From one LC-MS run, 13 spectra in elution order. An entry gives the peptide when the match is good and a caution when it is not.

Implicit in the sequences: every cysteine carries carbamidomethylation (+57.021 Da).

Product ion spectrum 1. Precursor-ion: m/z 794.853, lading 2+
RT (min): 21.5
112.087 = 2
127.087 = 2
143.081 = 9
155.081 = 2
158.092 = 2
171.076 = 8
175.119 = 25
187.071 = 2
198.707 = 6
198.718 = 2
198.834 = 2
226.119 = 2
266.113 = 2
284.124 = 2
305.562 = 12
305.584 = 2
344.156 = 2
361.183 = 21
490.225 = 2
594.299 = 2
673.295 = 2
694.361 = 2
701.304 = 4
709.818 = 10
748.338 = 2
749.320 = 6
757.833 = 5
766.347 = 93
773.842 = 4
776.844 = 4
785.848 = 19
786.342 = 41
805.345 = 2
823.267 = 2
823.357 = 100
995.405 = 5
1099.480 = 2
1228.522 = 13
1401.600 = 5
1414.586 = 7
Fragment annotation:
* 175.119 = y1
* 361.183 = y3
* 490.225 = y4
* 823.357 = y7
* 995.405 = y9
* 709.818 = y13++
* 171.076 = b2
* 284.124 = b3
* 594.299 = b6
* 766.347 = b8
* 1099.480 = b11
* 1228.522 = b12
* 1414.586 = b14
* 158.092 = y1-NH3
* 344.156 = y3-NH3
* 805.345 = y7-H2O
* 1401.600 = y13-NH3
* 701.304 = y13-NH3++
* 757.833 = y14-NH3++
* 266.113 = b3-H2O
* 748.338 = b8-H2O
* 749.320 = b8-NH3
* 143.081 = a2
* 785.848 = p-H2O++
* 786.342 = p-NH3++
* 127.087 = int GP-CO
* 155.081 = int GP
* 187.071 = int EG
* 112.087 = immonium R-NH3
Matches:
1. GP[Oxidation]P[Oxidation]GPRGDP[Oxidation]GYEGER: likely
Precursor neutral mass: 1587.691 Da

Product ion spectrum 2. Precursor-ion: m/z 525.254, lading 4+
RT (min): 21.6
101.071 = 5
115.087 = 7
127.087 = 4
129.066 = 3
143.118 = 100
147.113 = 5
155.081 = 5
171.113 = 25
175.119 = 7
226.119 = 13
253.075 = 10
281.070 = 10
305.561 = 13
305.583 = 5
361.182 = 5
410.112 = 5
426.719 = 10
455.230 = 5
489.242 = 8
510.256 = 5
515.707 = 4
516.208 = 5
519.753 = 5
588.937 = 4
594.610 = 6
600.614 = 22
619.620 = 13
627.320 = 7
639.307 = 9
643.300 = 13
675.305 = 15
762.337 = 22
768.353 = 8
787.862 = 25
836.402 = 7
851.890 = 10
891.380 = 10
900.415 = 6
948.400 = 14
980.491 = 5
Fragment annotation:
* 175.119 = y1
* 361.182 = y3
* 489.242 = y4
* 675.305 = y6
* 762.337 = y7
* 891.380 = y8
* 948.400 = y9
* 787.862 = y15++
* 851.890 = y16++
* 900.415 = y17++
* 600.614 = y17+++
* 619.620 = y18+++
* 643.300 = y19+++
* 171.113 = b2
* 143.118 = a2
* 127.087 = int GP-CO
* 129.066 = int AG
* 155.081 = int GP
* 226.119 = int PQ
* 627.320 = int P[Oxidation]RGDKG
* 101.071 = immonium Q
Matches:
1. GIAGPQGP[Oxidation]RGDKGESGEQGER: likely
Precursor neutral mass: 2096.987 Da

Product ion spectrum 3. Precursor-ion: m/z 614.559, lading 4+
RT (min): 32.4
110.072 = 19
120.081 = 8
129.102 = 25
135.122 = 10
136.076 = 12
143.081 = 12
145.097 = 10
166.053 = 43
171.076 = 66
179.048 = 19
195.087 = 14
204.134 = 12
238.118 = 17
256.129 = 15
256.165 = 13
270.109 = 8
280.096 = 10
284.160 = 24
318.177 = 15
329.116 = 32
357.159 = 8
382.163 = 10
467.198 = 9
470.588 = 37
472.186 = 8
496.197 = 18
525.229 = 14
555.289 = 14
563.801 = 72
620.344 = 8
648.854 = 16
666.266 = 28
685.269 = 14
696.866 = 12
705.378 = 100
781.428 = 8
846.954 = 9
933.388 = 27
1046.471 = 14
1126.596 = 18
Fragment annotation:
* 204.134 = y2
* 318.177 = y3
* 1126.596 = y11
* 563.801 = y11++
* 620.344 = y12++
* 648.854 = y13++
* 705.378 = y14++
* 470.588 = y14+++
* 846.954 = y17++
* 195.087 = b2
* 496.197 = b5
* 666.266 = b7
* 382.163 = b8++
* 933.388 = b10
* 467.198 = b10++
* 1046.471 = b11
* 129.102 = y1-H2O
* 555.289 = y11-NH3++
* 696.866 = y14-NH3++
* 143.081 = int P[Oxidation]G-CO
* 171.076 = int P[Oxidation]G
* 284.160 = int P[Oxidation]GI
* 472.186 = int P[Oxidation]GMP[Oxidation]G
* 110.072 = immonium H
Matches:
1. GHP[Oxidation]GMP[Oxidation]GPP[Oxidation]GIP[Oxidation]GLP[Oxidation]GRP[Oxidation]GQAINGK: long shot
Precursor neutral mass: 2454.207 Da

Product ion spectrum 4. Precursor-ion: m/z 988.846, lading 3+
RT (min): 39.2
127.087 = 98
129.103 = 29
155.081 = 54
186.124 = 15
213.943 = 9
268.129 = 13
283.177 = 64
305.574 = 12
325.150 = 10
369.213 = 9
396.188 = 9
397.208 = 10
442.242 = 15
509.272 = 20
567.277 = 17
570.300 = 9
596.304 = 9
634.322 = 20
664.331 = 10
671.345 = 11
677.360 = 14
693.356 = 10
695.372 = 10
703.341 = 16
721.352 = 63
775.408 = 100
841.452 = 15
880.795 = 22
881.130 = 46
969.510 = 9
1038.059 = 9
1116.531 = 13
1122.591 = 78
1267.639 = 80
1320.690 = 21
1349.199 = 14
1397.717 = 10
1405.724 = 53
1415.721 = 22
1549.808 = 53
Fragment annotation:
* 442.242 = y4
* 570.300 = y6
* 671.345 = y7
* 841.452 = y9
* 969.510 = y10
* 1267.639 = y13
* 634.322 = y13++
* 1549.808 = y16
* 775.408 = y16++
* 1122.591 = y24++
* 1320.690 = y28++
* 1349.199 = y29++
* 1405.724 = y30++
* 155.081 = b2
* 268.129 = b3
* 325.150 = b4
* 721.352 = b8
* 1116.531 = b13
* 1415.721 = b16
* 703.341 = b8-H2O
* 1397.717 = b16-H2O
* 127.087 = a2
* 693.356 = a8
* 186.124 = int GK
* 283.177 = int PGK
* 396.188 = int P[Oxidation]GPAG
* 397.208 = int P[Oxidation]P[Oxidation]GI
* 509.272 = int P[Oxidation]GPAGI
* 567.277 = int P[Oxidation]GP[Oxidation]P[Oxidation]GI
Matches:
1. GPP[Oxidation]GP[Oxidation]P[Oxidation]GIP[Oxidation]GPAGISVPGKP[Oxidation]GQQGLTGAP[Oxidation]GPR: long shot
Precursor neutral mass: 2963.516 Da

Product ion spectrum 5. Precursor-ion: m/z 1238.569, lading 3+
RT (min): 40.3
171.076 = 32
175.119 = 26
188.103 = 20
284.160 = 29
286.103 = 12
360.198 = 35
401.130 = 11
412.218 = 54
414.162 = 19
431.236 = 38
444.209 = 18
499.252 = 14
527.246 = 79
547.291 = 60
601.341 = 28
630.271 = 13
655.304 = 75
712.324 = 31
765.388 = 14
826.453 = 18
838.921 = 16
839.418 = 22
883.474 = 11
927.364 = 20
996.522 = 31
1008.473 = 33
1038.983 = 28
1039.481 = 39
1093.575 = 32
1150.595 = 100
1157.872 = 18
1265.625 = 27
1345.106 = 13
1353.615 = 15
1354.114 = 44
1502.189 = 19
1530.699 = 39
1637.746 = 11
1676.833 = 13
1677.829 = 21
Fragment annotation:
* 175.119 = y1
* 360.198 = y3
* 431.236 = y4
* 601.341 = y6
* 826.453 = y8
* 883.474 = y9
* 996.522 = y10
* 1093.575 = y11
* 547.291 = y11++
* 1150.595 = y12
* 1265.625 = y13
* 1676.833 = y18
* 838.921 = y18++
* 1038.983 = y22++
* 414.162 = b5
* 527.246 = b6
* 655.304 = b7
* 712.324 = b8
* 1637.746 = b18
* 499.252 = a6
* 171.076 = int P[Oxidation]G
* 284.160 = int P[Oxidation]GL
* 286.103 = int GDP[Oxidation]
* 401.130 = int P[Oxidation]GDD
* 412.218 = int P[Oxidation]GLQ
* 444.209 = int EKGE
* 839.418 = y18++ isotope
* 1039.481 = y22++ isotope
* 1677.829 = y18 isotope
Matches:
1. AGDP[Oxidation]GLQGP[Oxidation]AGAP[Oxidation]GEKGEP[Oxidation]GDDGPSGLDGPP[Oxidation]GPQGLAGQR: long shot
2. AGDP[Oxidation]GLQGPAGAP[Oxidation]GEKGEP[Oxidation]GDDGP[Oxidation]SGLDGPP[Oxidation]GPQGLAGQR: long shot
Localization is not certain.
Precursor neutral mass: 3712.685 Da

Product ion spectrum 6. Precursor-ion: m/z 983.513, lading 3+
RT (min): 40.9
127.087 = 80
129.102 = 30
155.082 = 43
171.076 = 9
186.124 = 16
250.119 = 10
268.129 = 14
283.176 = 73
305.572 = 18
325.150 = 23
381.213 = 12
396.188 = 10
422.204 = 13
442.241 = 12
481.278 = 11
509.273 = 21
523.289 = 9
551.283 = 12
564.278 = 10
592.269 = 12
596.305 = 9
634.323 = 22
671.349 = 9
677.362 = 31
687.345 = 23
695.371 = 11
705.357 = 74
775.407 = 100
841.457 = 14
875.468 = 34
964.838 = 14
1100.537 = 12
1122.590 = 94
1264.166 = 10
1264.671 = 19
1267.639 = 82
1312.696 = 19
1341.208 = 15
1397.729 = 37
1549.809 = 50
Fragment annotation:
* 442.241 = y4
* 671.349 = y7
* 841.457 = y9
* 1267.639 = y13
* 634.323 = y13++
* 1549.809 = y16
* 775.407 = y16++
* 1122.590 = y24++
* 1264.166 = y27++
* 1312.696 = y28++
* 1341.208 = y29++
* 1397.729 = y30++
* 155.082 = b2
* 268.129 = b3
* 325.150 = b4
* 422.204 = b5
* 592.269 = b7
* 705.357 = b8
* 1100.537 = b13
* 250.119 = b3-H2O
* 687.345 = b8-H2O
* 127.087 = a2
* 564.278 = a7
* 677.362 = a8
* 171.076 = int P[Oxidation]G
* 186.124 = int GK
* 283.176 = int PGK
* 381.213 = int PP[Oxidation]GI
* 396.188 = int P[Oxidation]GPAG
* 509.273 = int P[Oxidation]GPAGI
* 551.283 = int P[Oxidation]GPP[Oxidation]GI
* 1264.671 = y27++ isotope
Matches:
1. GPP[Oxidation]GPP[Oxidation]GIP[Oxidation]GPAGISVPGKP[Oxidation]GQQGLTGAP[Oxidation]GPR: long shot
Precursor neutral mass: 2947.517 Da

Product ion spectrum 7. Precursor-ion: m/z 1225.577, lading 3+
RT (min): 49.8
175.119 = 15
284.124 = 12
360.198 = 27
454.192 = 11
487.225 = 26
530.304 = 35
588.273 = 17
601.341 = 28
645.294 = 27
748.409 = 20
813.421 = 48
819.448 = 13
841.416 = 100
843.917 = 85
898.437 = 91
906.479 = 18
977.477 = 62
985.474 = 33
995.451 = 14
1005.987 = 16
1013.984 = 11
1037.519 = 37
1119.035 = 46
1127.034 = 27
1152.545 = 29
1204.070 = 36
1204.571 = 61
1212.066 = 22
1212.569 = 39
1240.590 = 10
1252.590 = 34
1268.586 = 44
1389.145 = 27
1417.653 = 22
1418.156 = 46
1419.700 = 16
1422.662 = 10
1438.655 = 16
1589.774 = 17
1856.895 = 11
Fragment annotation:
* 175.119 = y1
* 360.198 = y3
* 530.304 = y5
* 601.341 = y6
* 748.409 = y7
* 819.448 = y8
* 906.479 = y9
* 1037.519 = y10
* 1152.545 = y11
* 1419.700 = y14
* 1589.774 = y16
* 843.917 = y17++
* 1856.895 = y19
* 977.477 = y20++
* 1005.987 = y21++
* 1119.035 = y23++
* 1204.070 = y25++
* 1389.145 = y29++
* 1417.653 = y30++
* 487.225 = b5
* 588.273 = b6
* 645.294 = b7
* 841.416 = b9
* 898.437 = b10
* 1268.586 = b14
* 1438.655 = b16
* 813.421 = a9
* 1240.590 = a14
* 284.124 = int GP[Oxidation]P[Oxidation]
* 454.192 = int P[Oxidation]GP[Oxidation]P[Oxidation]G
* 1204.571 = y25++ isotope
* 1418.156 = y30++ isotope
Matches:
1. GRSGETGPVGP[Oxidation]P[Oxidation]GSP[Oxidation]GP[Oxidation]P[Oxidation]GPP[Oxidation]GPP[Oxidation]GPGIDMSAFAGLGQR: likely
2. GRSGETGPVGP[Oxidation]P[Oxidation]GSP[Oxidation]GP[Oxidation]P[Oxidation]GPP[Oxidation]GPPGP[Oxidation]GIDMSAFAGLGQR: long shot
Localization is not certain.
Precursor neutral mass: 3673.709 Da

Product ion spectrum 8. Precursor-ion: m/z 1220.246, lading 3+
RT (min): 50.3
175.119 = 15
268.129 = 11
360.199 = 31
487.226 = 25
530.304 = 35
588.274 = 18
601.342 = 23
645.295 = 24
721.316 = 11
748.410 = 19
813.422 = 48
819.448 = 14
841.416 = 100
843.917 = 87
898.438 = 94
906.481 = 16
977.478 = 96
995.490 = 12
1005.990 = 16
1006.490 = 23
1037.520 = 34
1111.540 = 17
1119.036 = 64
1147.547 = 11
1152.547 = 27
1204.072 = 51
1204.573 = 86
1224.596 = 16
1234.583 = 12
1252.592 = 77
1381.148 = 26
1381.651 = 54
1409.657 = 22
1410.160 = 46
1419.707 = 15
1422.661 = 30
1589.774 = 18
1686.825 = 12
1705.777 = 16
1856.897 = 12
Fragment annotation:
* 175.119 = y1
* 360.199 = y3
* 530.304 = y5
* 601.342 = y6
* 748.410 = y7
* 819.448 = y8
* 906.481 = y9
* 1037.520 = y10
* 1152.547 = y11
* 1419.707 = y14
* 1589.774 = y16
* 1686.825 = y17
* 843.917 = y17++
* 1856.897 = y19
* 977.478 = y20++
* 1005.990 = y21++
* 1119.036 = y23++
* 1147.547 = y24++
* 1204.072 = y25++
* 1381.148 = y29++
* 1409.657 = y30++
* 487.226 = b5
* 588.274 = b6
* 645.295 = b7
* 841.416 = b9
* 898.438 = b10
* 995.490 = b11
* 1252.592 = b14
* 1422.661 = b16
* 1705.777 = b19
* 1234.583 = b14-H2O
* 813.422 = a9
* 1224.596 = a14
* 268.129 = int GPP[Oxidation]
* 1006.490 = y21++ isotope
* 1204.573 = y25++ isotope
* 1381.651 = y29++ isotope
* 1410.160 = y30++ isotope
Matches:
1. GRSGETGPVGPP[Oxidation]GSP[Oxidation]GP[Oxidation]P[Oxidation]GPP[Oxidation]GPP[Oxidation]GPGIDMSAFAGLGQR: likely
2. GRSGETGPVGPP[Oxidation]GSP[Oxidation]GP[Oxidation]P[Oxidation]GPP[Oxidation]GPPGP[Oxidation]GIDMSAFAGLGQR: long shot
Localization is not certain.
Precursor neutral mass: 3657.716 Da

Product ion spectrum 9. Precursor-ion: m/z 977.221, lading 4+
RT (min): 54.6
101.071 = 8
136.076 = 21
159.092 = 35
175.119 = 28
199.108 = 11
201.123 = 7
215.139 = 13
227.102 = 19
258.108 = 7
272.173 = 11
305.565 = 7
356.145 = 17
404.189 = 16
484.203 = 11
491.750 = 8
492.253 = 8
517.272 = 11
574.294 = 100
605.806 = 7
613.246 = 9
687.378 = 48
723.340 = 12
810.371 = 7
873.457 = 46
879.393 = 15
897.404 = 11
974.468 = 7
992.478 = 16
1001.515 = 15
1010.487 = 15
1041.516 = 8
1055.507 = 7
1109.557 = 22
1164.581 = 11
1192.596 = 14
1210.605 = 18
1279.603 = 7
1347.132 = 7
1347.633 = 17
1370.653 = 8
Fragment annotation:
* 175.119 = y1
* 404.189 = y3
* 517.272 = y4
* 574.294 = y5
* 687.378 = y6
* 873.457 = y7
* 1001.515 = y8
* 1164.581 = y9
* 1279.603 = y10
* 1347.132 = y22++
* 258.108 = b2
* 723.340 = b6
* 810.371 = b7
* 897.404 = b8
* 1010.487 = b9
* 1109.557 = b10
* 1210.605 = b11
* 605.806 = b11++
* 492.253 = y8-H2O++
* 879.393 = b8-H2O
* 992.478 = b9-H2O
* 1192.596 = b11-H2O
* 199.108 = int TP
* 201.123 = int LS
* 227.102 = int PE
* 356.145 = int PEE
* 484.203 = int PEEQ
* 613.246 = int PEEQE
* 101.071 = immonium Q
* 136.076 = immonium Y
* 159.092 = immonium W
* 1347.633 = y22++ isotope
Matches:
1. EQQSHLSSIVTPEEQEFVNKNAQDYQWIGLNDR as its M+3 isotope: toss-up
2. EQQSHLSSIVTPEEQEFVN[Deamidated]KNAQDYQWIGLNDR as its M+2 isotope: long shot
3. EQQSHLSSIVTPEEQEFVNKN[Deamidated]AQDYQWIGLNDR as its M+2 isotope: long shot
4. EQQSHLSSIVTPEEQEFVNKNAQ[Deamidated]DYQWIGLNDR as its M+2 isotope: long shot
A deamidated peptide is hard to tell from a heavier isotope of the unmodified one.
Protein match: Aggrecan core protein (Acan, Q61282); Protein positions: 1952-1984; Precursor neutral mass: 3904.855 Da (M+3 peak)

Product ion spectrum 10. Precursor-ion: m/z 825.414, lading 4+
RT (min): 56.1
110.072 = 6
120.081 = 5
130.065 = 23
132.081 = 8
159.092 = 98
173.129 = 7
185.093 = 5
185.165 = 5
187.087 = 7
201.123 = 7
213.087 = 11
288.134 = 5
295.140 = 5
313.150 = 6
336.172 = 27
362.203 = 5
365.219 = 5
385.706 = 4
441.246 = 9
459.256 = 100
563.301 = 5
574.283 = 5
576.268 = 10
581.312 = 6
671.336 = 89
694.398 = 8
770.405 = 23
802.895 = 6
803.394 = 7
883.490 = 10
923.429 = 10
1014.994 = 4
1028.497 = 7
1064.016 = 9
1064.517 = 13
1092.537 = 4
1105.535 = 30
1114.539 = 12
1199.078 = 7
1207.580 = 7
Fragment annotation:
* 362.203 = y3
* 459.256 = y4
* 574.283 = y5
* 671.336 = y6
* 336.172 = y6++
* 770.405 = y7
* 385.706 = y7++
* 883.490 = y8
* 201.123 = b2
* 923.429 = b17++
* 1028.497 = b19++
* 1064.016 = b20++
* 1114.539 = b21++
* 1207.580 = b22++
* 441.246 = y4-H2O
* 1105.535 = b21-H2O++
* 173.129 = a2
* 185.093 = int PS
* 213.087 = int PD
* 288.134 = int TW
* 295.140 = int PSQ-H2O
* 313.150 = int PSQ
* 110.072 = immonium H
* 159.092 = immonium W
* 1064.517 = b20++ isotope
Matches:
1. VTDSGSSEEKLYSLHPDPIATWLVPDPSQK as its M+2 isotope: very likely
Elemental formula: C147H226N36O50; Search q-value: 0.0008; Protein match: Osteopontin (Spp1, P10923); Protein positions: 21-50; Precursor neutral mass: 3297.627 Da (M+2 peak); Order not shown by the fragments: V1-T2, D3-D17, P18-I19, S28-K30

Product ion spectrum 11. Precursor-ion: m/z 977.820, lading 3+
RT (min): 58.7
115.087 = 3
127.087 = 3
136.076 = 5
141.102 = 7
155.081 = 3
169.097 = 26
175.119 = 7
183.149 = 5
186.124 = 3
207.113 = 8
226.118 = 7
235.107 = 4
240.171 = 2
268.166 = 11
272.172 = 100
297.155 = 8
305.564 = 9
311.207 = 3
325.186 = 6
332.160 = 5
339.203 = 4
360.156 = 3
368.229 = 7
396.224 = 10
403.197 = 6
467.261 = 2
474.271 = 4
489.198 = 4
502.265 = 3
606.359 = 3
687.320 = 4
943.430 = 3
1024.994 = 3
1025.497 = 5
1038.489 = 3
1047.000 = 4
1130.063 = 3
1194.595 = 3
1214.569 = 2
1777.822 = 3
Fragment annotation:
* 175.119 = y1
* 272.172 = y2
* 687.320 = y5
* 943.430 = y7
* 1214.569 = y9
* 235.107 = b2
* 332.160 = b3
* 403.197 = b4
* 502.265 = b5
* 207.113 = a2
* 474.271 = a5
* 141.102 = int PA-CO
* 169.097 = int PA
* 226.118 = int GAP
* 268.166 = int PAV
* 325.186 = int PAVG
* 339.203 = int GAPI
* 360.156 = int PFD
* 396.224 = int PAVGA
* 489.198 = int PFDE
* 136.076 = immonium Y
Matches:
1. AYPAVGAPIPFDEILYNR[Deamidated]QQHYDPR: toss-up
2. AYPAVGAPIPFDEILYN[Deamidated]RQQHYDPR: long shot
Localization is not certain.
Protein match: Collagen alpha-1(X) chain (Col10a1, Q05306); Protein positions: 561-585; Precursor neutral mass: 2930.438 Da

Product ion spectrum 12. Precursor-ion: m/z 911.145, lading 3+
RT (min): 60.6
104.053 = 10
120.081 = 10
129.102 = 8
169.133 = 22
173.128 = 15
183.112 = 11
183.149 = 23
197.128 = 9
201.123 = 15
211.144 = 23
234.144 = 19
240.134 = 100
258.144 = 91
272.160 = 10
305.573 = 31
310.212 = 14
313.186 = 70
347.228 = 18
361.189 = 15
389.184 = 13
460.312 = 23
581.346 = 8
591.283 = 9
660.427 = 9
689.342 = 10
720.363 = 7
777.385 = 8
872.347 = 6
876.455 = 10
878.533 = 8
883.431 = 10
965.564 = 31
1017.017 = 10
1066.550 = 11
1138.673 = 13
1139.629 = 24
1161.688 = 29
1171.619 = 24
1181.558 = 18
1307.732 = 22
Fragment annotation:
* 234.144 = y2
* 347.228 = y3
* 460.312 = y4
* 660.427 = y6
* 878.533 = y8
* 965.564 = y9
* 1161.688 = y11
* 581.346 = y11++
* 1017.017 = y20++
* 1066.550 = y21++
* 1171.619 = y23++
* 201.123 = b2
* 258.144 = b3
* 389.184 = b4
* 883.431 = b18++
* 129.102 = y1-H2O
* 1139.629 = y23-CH4SO++
* 183.112 = b2-H2O
* 240.134 = b3-H2O
* 173.128 = a2
* 361.189 = a4
* 169.133 = int PV-CO
* 183.149 = int PL-CO
* 197.128 = int PV
* 211.144 = int PL
* 310.212 = int PLV
* 104.053 = immonium M
* 120.081 = immonium F
Matches:
1. LSGMPLVSAN[Deamidated]HGVTGM[Oxidation]PVSAFTVILSK as its M+1 isotope: very likely
Elemental formula: C121H200N30O37S2; Protein match: Collagen alpha-1(X) chain (Col10a1, Q05306); Protein positions: 534-560; Precursor neutral mass: 2730.413 Da (M+1 peak); Order not shown by the fragments: L1-S2, P5-L6, S8-M16, P17-V18, A20-F21, T22-V23, S26-K27

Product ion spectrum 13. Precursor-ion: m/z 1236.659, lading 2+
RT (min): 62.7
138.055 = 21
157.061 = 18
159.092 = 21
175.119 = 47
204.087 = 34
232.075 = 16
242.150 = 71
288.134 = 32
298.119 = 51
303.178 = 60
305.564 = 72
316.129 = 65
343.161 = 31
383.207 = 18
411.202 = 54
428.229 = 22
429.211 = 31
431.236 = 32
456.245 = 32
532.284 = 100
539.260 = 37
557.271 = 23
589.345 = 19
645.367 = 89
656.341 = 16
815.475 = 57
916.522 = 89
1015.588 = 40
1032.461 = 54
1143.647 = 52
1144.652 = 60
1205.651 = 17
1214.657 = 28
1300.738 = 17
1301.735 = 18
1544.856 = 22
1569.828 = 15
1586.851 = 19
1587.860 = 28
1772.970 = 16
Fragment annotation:
* 175.119 = y1
* 303.178 = y3
* 431.236 = y4
* 532.284 = y5
* 645.367 = y6
* 815.475 = y8
* 916.522 = y9
* 1015.588 = y10
* 1143.647 = y11
* 1586.851 = y15
* 316.129 = b2
* 429.211 = b3
* 557.271 = b4
* 656.341 = b5
* 1569.828 = y15-NH3
* 298.119 = b2-H2O
* 411.202 = b3-H2O
* 539.260 = b4-H2O
* 288.134 = a2
* 242.150 = int LQ
* 343.161 = int QVD
* 428.229 = int WLQ
* 456.245 = int LQVD
* 159.092 = immonium W
* 1144.652 = y11 isotope
* 1587.860 = y15 isotope
Matches:
1. EWLQVDLGTQ[Deamidated]RQVTGIITQGAR as its M+2 isotope: likely
2. EWLQVDLGTQRQ[Deamidated]VTGIITQGAR as its M+2 isotope: long shot
Protein match: Lactadherin (Mfge8, P21956); Protein positions: 365-386; Precursor neutral mass: 2471.303 Da (M+2 peak)

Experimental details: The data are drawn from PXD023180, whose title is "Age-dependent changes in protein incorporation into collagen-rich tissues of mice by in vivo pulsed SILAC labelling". Material from Mus musculus was analysed. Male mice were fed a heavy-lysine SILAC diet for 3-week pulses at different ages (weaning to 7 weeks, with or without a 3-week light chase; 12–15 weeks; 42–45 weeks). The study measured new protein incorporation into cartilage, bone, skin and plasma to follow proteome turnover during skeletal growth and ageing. The sample: treatment: pulsed SILAC heavy lysine diet. Digest: trypsin. These are HCD spectra.